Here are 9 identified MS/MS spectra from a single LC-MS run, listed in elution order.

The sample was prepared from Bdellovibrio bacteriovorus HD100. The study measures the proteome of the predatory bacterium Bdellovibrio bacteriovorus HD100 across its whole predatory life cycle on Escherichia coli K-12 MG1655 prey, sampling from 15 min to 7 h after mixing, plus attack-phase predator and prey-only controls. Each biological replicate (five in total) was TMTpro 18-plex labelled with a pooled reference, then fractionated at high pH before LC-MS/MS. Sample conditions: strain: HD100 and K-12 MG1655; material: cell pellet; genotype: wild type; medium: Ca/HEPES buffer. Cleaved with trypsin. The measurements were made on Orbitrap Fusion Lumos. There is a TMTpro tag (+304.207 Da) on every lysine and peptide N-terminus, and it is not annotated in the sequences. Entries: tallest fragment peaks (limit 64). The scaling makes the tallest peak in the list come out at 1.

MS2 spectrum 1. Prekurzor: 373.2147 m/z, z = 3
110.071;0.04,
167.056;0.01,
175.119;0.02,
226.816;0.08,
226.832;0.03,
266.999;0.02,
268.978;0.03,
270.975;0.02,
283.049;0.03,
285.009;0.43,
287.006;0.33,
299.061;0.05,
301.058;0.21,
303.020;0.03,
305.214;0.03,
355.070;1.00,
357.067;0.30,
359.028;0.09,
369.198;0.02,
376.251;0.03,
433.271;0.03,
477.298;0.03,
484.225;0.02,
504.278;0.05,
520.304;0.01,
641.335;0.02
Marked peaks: 504.28: y4, 110.07: imm(H), 477.30: b2, 376.25: b1, 305.21: tag ion, 175.12: y1, 641.34: y5
Matches:
1. ATHSIER (0.90)
Molecular formula: C41[13C]7H81N13[15N]2O15; Bonds covered: 4 of 6; Order taken from the database: S4-E6

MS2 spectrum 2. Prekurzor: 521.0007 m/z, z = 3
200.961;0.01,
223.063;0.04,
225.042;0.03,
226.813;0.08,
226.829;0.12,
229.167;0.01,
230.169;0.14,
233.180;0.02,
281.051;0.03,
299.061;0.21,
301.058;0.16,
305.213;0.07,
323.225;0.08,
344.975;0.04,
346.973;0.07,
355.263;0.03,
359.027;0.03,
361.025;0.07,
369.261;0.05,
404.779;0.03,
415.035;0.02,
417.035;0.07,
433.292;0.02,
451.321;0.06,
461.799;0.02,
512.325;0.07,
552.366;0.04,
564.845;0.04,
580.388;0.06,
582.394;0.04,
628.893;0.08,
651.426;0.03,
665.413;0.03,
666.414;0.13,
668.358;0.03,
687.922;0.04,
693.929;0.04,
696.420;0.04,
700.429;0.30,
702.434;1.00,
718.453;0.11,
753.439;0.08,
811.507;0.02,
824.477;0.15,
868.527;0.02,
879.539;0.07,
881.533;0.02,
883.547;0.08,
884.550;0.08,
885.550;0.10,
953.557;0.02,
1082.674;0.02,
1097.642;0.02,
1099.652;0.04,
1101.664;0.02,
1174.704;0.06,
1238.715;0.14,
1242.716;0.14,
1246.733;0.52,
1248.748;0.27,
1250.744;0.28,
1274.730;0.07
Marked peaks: 824.48: y6, 753.44: y5, 305.21: tag ion, 451.32: y1, 369.26: b1++, 696.42: y4, 552.37: y2, 404.78: b2++, 433.29: b3++, 461.80: b4++
Matches:
1. KAGGSTK (0.90)
Molecular formula: C50[13C]21H124N12[15N]6O19; Bonds covered: 6 of 6; Order taken from the database: none

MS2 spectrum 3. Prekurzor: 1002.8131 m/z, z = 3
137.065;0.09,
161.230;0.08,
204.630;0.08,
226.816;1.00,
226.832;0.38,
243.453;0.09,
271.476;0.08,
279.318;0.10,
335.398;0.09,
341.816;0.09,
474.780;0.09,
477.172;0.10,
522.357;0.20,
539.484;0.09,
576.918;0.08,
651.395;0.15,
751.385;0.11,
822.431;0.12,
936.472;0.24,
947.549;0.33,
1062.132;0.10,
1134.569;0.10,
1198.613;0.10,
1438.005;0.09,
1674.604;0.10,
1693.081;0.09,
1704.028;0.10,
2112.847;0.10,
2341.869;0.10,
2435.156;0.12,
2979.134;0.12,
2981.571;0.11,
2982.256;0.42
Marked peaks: 947.55: y6, 936.47: b7, 522.36: y2, 651.40: y3, 822.43: b6, 751.39: b5, 1134.57: b9
Matches:
1. ASSNSANPTASESM[+15.9949]M[+15.9949]DAAPAQEAK (0.90)
Molecular formula: C109[13C]14H202N30[15N]4O48S2; Bonds covered: 7 of 23; Order taken from the database: A1-S5, P8-T9, A10-A18, P19-Q21, A23-K24

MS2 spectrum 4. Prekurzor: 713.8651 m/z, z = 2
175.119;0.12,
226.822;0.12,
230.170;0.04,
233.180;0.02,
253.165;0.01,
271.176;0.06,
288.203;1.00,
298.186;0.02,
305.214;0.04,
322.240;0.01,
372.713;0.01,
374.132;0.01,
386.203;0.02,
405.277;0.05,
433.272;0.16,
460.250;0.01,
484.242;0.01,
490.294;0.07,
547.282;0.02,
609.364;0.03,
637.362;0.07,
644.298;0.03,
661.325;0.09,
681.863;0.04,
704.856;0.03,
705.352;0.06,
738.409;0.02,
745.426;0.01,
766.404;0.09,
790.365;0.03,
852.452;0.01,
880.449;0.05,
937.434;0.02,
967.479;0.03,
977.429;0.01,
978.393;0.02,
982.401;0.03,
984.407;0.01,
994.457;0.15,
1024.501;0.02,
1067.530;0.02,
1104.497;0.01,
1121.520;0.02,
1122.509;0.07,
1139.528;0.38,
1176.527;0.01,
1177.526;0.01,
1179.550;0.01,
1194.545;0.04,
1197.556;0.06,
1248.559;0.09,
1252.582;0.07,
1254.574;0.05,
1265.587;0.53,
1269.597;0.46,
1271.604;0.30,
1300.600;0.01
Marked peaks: 288.20: y2, 1139.53: b8, 433.27: b1, 994.46: y9, 175.12: y1, 661.33: y6, 766.40: b4, 637.36: b3, 1122.51: b8-NH3, 490.29: b2, 271.18: y2-NH3, 705.35: p-NH3++, 880.45: b5, 405.28: a1, 305.21: tag ion, 704.86: p-H2O++, 609.36: a3, 644.30: y6-NH3, 790.37: y7, 967.48: b6, 386.20: y3-NH3, 937.43: y8, 547.28: y5, 738.41: a4, 1024.50: b7, 1121.52: b8-H2O, 977.43: y9-NH3, 374.13: int. NSGD, 460.25: y4, 852.45: a5
Matches:
1. QGFENSGDLR (0.99)
Molecular formula: C54[13C]7H96N16[15N]2O21; Bonds covered: 9 of 9; Order taken from the database: none

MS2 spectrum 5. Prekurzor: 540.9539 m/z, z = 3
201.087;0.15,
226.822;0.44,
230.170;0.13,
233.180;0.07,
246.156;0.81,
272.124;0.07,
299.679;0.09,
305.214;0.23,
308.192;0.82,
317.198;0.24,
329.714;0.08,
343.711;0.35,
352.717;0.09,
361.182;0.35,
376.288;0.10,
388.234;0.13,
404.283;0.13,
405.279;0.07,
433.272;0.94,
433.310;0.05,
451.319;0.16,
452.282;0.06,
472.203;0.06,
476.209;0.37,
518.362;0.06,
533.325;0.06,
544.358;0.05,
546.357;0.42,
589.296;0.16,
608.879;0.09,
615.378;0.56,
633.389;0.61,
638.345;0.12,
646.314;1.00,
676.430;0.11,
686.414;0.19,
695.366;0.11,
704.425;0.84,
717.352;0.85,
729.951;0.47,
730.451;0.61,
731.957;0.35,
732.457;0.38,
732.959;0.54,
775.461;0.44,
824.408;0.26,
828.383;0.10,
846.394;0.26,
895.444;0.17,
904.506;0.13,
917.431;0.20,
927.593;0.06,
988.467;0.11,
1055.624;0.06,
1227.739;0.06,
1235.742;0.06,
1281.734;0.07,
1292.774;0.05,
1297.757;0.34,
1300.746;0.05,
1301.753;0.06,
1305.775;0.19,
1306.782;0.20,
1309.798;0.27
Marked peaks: 646.31: y6, 433.27: b1, 717.35: y7, 704.43: b4, 246.16: y2, 633.39: b3, 615.38: b3-H2O, 775.46: b5, 546.36: b2, 476.21: y4, 361.18: y3, 846.39: y8, 305.21: tag ion, 917.43: y9, 686.41: b4-H2O, 589.30: y5, 201.09: int. AE, 904.51: b6, 988.47: y10, 676.43: a4, 828.38: y8-H2O, 405.28: a1, 272.12: int. AAE, 518.36: a2
Matches:
1. QLSAAEAGLDDAR (0.99)
Molecular formula: C61[13C]7H114N18[15N]2O25; Bonds covered: 11 of 12; Order taken from the database: A12-R13

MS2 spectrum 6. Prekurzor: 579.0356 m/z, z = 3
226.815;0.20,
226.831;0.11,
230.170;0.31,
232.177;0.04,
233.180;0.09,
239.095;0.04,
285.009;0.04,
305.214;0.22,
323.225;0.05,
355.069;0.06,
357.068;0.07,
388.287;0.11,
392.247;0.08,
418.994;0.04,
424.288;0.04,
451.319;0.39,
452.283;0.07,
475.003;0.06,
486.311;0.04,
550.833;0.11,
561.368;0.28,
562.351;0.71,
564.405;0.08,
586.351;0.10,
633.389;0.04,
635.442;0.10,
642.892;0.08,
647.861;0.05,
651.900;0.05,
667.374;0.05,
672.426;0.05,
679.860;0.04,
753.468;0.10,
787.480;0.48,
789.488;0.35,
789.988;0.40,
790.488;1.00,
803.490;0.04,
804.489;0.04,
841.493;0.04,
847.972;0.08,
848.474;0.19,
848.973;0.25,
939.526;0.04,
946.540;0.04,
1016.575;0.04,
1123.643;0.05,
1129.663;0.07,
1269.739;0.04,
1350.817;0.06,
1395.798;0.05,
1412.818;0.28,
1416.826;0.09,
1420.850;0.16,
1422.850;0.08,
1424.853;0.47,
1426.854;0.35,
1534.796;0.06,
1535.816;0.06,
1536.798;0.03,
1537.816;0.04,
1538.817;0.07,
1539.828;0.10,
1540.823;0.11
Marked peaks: 451.32: y1, 305.21: tag ion, 550.83: b4++, 635.44: y3, 586.35: b5++, 564.41: y2, 392.25: b1, 642.89: b6++, 672.43: y6++, 486.31: b3++
Matches:
1. SFKEALK (0.90)
Molecular formula: C62[13C]21H138N12[15N]6O20; Bonds covered: 5 of 6; Order taken from the database: F2-K3

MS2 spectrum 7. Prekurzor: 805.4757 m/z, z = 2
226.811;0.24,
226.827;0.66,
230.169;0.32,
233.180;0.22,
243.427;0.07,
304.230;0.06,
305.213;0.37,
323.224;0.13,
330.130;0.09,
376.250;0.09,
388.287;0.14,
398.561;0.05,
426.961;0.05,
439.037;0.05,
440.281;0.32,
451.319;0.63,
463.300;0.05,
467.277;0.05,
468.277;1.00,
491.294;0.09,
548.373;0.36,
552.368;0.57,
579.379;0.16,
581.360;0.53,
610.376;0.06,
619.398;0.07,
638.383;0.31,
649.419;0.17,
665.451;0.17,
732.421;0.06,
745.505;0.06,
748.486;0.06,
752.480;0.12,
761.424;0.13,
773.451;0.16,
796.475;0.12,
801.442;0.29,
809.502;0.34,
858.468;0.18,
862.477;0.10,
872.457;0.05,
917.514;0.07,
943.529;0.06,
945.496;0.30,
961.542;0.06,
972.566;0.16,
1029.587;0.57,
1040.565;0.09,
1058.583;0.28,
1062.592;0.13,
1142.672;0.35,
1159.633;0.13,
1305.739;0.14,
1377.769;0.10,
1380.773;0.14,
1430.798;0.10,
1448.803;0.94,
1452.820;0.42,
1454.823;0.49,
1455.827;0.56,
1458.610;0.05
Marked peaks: 468.28: b1, 451.32: y1, 1029.59: y7, 552.37: y2, 581.36: b2, 305.21: tag ion, 1142.67: y8, 809.50: y5, 440.28: a1, 638.38: b3, 945.50: b6, 801.44: b4, 1058.58: b7, 858.47: b5, 665.45: y3, 972.57: y6, 773.45: a4, 1159.63: b8, 752.48: y4, 796.48: p-H2O++, 1040.57: b7-H2O
Matches:
1. YIGYGSITK (0.99)
Molecular formula: C63[13C]14H122N12[15N]4O20; Bonds covered: 8 of 8; Order taken from the database: none
Likely also present: WNGVTVTPK (2+, m/z 805.48): 548.37: y2, 649.42: y3, 748.49: y4, 761.42: b4, 862.48: b5, 961.54: b6, 1062.59: b7

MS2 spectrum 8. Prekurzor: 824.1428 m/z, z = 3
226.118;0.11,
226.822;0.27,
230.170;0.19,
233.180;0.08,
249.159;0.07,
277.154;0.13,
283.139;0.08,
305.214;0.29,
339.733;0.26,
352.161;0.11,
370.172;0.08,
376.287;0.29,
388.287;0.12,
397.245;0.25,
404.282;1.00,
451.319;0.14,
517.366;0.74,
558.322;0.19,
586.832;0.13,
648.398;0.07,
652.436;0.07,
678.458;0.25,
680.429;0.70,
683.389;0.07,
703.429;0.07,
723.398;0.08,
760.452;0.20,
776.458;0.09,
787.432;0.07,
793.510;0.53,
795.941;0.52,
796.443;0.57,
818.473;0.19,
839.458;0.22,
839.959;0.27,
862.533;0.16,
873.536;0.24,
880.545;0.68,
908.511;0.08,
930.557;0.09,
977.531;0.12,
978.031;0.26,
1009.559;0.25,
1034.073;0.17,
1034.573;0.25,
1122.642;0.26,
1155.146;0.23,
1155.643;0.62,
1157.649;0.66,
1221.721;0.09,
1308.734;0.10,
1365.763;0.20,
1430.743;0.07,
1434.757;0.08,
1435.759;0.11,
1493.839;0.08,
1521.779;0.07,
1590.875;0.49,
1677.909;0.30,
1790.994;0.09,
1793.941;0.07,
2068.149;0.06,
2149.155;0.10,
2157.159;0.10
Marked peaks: 404.28: b1, 517.37: b2, 680.43: b3, 880.55: b5, 796.44: y12++ 13C, 793.51: b4, 795.94: y12++, 1590.88: y12, 305.21: tag ion, 376.29: a1, 839.96: y13++ 13C, 978.03: y15++ 13C, 1122.64: y7, 339.73: y3++, 1034.57: y16++ 13C, 397.25: y4++, 1009.56: y6, 678.46: y3, 839.46: y13++, 1365.76: y10, 818.47: p-NH3+++, 1034.07: y16++, 862.53: b5-H2O, 277.15: int. IY, 977.53: y15++, 226.12: int. PQ, 1308.73: y9, 776.46: y4-NH3, 1790.99: y14, 1221.72: y8, 370.17: int. SPQG, 908.51: y5, 283.14: int. PQG, 249.16: int. IY-CO, 652.44: a3, 787.43: y12-NH3++, 683.39: y10++
Matches:
1. VIYLSPQGSVLTDDKAR (0.99)
Molecular formula: C98[13C]14H186N24[15N]4O33; Bonds covered: 13 of 16; Order taken from the database: P6-Q7, K15-R17

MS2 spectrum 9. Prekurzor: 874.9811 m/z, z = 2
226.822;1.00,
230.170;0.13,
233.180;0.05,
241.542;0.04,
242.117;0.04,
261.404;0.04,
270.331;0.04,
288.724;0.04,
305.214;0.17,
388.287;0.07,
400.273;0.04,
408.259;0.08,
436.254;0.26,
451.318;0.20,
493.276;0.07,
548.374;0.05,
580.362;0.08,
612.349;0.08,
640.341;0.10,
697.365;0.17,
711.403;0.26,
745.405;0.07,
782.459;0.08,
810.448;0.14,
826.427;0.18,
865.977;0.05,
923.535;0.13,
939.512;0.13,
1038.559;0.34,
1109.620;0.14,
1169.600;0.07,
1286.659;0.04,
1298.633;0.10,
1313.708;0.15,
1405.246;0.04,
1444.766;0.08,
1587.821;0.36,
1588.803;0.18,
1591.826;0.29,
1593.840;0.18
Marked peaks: 1038.56: b7, 436.25: b1, 711.40: y3, 451.32: y1, 826.43: y4, 697.37: b4, 305.21: tag ion, 1313.71: y9, 810.45: b5, 1109.62: y7, 923.54: b6, 939.51: y5, 1298.63: b9, 640.34: b3, 612.35: a3, 782.46: a5, 408.26: a1, 580.36: y2, 1169.60: b8, 493.28: b2, 865.98: p-H2O++
Matches:
1. MGFGLLDMEK (0.99)
Molecular formula: C66[13C]14H131N13[15N]4O21S2; Bonds covered: 9 of 9; Order taken from the database: none